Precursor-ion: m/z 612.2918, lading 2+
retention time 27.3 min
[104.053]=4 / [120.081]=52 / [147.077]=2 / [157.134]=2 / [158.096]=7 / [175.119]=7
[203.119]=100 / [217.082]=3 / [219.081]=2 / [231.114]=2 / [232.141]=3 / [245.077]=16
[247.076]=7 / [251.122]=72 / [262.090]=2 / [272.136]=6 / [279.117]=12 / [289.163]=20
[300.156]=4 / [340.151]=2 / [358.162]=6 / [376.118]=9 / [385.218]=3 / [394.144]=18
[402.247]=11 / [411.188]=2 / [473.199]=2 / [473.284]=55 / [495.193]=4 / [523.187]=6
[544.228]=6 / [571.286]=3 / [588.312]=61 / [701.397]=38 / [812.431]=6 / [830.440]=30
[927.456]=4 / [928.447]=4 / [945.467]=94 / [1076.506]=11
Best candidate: FMDEIDAIGGR
How sure: 99%
PTMs: none; Formula: C52H82N14O18S; Calculated mass: 1222.5652 Da; Precursor error: +3.1 ppm; Intensity explained: 82%; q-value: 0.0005; Residues whose order the peaks leave open: none
Interpreted peaks: 175.12 (y1) | 232.14 (y2) | 289.16 (y3) | 402.25 (y4) | 473.28 (y5) | 588.31 (y6) | 701.40 (y7) | 830.44 (y8) | 945.47 (y9) | 1076.51 (y10) | 279.12 (b2) | 394.14 (b3) | 523.19 (b4) | 272.14 (y3-NH3) | 385.22 (y4-NH3) | 571.29 (y6-NH3) | 812.43 (y8-H2O) | 927.46 (y9-H2O) | 928.45 (y9-NH3) | 251.12 (a2) | 495.19 (a4) | 217.08 (internal DE-CO) | 219.08 (internal MD-CO) | 245.08 (internal DE) | 247.08 (internal MD) | 300.16 (internal IDA) | 340.15 (internal DEI-H2O) | 358.16 (internal DEI) | 376.12 (internal MDE) | 104.05 (Imm-M) | 120.08 (Imm-F)

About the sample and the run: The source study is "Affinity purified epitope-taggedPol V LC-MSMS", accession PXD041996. The specimen is from Arabidopsis thaliana. Anti-FLAG affinity purification of Pol V from T87 cells, anion exchange, filter-aided urea/IAA processing, trypsin digestion; C18 nanoLC 60 min gradient, Q Exactive data-dependent top 10 HCD. Experimental condition: strain: T87 cell line; material: cultured cells; genotype: stably expressing 3xFLAG-10xHis-NRPE1 and GFP; extract: anti-FLAG affinity purified Pol V complex; medium: JPL3 medium. Enzyme used for proteolysis: trypsin. How were the spectra acquired? On Q Exactive, using HCD.